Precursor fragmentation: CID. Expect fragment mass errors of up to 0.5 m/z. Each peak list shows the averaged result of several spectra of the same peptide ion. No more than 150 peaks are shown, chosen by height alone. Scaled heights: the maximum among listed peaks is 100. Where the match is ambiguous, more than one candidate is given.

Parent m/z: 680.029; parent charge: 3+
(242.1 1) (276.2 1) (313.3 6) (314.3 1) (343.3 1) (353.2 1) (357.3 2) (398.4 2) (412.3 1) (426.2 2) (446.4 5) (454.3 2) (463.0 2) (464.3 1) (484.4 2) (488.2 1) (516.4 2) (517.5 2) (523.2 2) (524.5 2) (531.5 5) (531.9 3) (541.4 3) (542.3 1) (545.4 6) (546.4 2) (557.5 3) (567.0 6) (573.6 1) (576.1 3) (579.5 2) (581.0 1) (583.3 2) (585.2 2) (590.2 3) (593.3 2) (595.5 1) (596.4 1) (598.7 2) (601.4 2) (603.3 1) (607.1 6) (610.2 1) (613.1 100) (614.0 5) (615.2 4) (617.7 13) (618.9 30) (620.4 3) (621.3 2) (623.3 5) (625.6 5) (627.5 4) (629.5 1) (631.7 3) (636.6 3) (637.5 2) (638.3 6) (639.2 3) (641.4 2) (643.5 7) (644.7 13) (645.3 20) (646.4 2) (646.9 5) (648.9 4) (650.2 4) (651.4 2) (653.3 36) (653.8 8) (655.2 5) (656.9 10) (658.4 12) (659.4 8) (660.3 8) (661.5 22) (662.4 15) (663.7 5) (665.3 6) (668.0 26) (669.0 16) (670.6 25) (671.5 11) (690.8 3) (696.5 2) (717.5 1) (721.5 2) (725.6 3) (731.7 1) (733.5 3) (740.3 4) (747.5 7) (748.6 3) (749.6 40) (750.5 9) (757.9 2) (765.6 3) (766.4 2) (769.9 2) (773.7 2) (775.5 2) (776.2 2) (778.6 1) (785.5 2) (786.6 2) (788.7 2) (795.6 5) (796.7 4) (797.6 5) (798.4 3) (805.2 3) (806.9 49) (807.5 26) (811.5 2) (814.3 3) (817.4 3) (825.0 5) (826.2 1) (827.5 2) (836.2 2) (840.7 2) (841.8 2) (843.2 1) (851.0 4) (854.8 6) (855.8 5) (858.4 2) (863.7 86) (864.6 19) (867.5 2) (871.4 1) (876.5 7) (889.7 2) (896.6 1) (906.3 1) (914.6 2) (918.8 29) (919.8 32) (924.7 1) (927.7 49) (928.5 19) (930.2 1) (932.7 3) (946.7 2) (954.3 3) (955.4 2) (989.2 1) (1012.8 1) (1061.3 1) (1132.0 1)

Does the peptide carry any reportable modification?
No.

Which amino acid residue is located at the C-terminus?
Arginine, R.

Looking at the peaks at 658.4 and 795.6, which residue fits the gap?
The gap comes to 137.2. The residue that fits is histidine (H), residue mass 137.1.

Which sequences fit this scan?
AIQLDYTTAHEHLVSAIR (99%)

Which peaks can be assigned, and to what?
446.4 (y4) | 545.4 (y5) | 658.4 (y6) | 795.6 (y7) | 617.7 (y11^2) | 668.0 (y12^2) | 749.6 (y13^2) | 806.9 (y14^2) | 863.7 (y15^2) | 927.7 (y16^2) | 618.9 (y16^3) | 313.3 (b3) | 426.2 (b4) | 541.4 (b5) | 918.8 (y16-H2O^2 or y16-NH3^2) | 542.3 (b5 iso1) | 546.4 (y5 iso1)

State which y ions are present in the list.
y4, y5, y6, y7, y11, y12, y13, y14, y15 and y16.

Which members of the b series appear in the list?
b3, b4 and b5.

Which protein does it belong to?
Probable 26S proteasome regulatory subunit rpn3 (rpn3, O42897), residues 259 to 276.